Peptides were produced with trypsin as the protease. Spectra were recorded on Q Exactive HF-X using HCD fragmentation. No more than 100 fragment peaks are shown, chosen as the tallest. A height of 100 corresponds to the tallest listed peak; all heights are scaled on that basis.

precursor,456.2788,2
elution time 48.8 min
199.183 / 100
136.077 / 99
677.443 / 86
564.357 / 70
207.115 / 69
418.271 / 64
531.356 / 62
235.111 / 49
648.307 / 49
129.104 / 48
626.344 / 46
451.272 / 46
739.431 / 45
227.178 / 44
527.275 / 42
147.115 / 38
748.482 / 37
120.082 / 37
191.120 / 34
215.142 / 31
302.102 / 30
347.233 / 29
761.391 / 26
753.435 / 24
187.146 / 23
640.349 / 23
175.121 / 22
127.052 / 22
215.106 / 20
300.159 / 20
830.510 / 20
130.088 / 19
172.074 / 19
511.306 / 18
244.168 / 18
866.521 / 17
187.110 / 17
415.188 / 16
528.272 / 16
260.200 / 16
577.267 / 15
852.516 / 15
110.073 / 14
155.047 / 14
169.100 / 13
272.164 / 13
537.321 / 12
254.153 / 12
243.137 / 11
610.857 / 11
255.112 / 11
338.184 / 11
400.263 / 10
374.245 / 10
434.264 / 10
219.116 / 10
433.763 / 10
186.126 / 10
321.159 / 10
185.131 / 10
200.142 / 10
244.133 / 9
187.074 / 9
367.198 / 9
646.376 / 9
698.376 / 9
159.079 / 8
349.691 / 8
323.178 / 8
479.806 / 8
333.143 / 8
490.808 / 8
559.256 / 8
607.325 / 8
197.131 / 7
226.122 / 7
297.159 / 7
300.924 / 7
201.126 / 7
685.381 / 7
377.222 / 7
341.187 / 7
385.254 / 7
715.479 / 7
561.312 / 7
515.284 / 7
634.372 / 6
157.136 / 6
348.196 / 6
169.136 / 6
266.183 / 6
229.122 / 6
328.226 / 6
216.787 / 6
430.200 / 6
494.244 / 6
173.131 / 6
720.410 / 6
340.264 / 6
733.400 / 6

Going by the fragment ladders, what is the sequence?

The precursor at m/z 456.2788, charge 2+, has a neutral mass of 910.543 Da.

y ions read from the C-terminal end; the starting point is water plus a proton (19.018):
y1 175.121: +156.103 = R
y2 338.184: +163.063 = Y
y3 451.272: +113.088 = L/I
y4 564.357: +113.085 = L/I
y5 677.443: +113.086 = L/I
y6 748.482: +71.039 = A
MH+ - last y ion: 163.07 = Y

Start at 1.007 (a proton) and follow the b series from the N-terminus:
b2 235.111: +234.104 = a gap, perhaps A + Y, or F + S, or H + P
b3 348.196: +113.085 = L/I

Match: YAIILYR, calculated mass 910.528 Da. Note that the steps do not separate L from I.

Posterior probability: 0.99
Assignments: {"y1": 175.12, "y2": 338.18, "y3": 451.27, "y4": 564.36, "y5": 677.44, "y6": 748.48, "b2": 235.11, "b3": 348.20, "y2-NH3": 321.16, "a2": 207.12, "int(IIL)": 340.26, "imm Y": 136.08}
Probable co-eluting peptide: VDADLIIVGAHSR (3+, m/z 455.93): b2 215.11, y5 527.28, y6 626.34, y7 739.43, y8 852.52